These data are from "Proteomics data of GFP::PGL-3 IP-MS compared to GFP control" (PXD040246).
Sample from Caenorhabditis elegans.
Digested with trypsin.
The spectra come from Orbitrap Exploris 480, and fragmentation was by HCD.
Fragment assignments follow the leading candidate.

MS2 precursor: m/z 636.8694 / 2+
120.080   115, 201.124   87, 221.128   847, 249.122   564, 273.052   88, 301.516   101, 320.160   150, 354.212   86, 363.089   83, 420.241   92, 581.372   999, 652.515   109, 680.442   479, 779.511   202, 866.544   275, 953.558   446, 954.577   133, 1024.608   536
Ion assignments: {"y5": 581.372, "y6": 680.442, "y7": 779.511, "y8": 866.544, "y10": 1024.608, "b2": 249.122, "b3": 320.160, "y3-NH3": 354.212, "a2": 221.128, "Imm-F": 120.080}
Match: TFASSVVPLPVR
Match probability: 99%
Molecular formula: C59H97N15O16 | Theoretical neutral mass: 1271.7238 Da | Bonds covered: 6 of 11 | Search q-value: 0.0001 | Taxon: Caenorhabditis elegans | Residues whose order the peaks leave open: T1-F2, P8-R12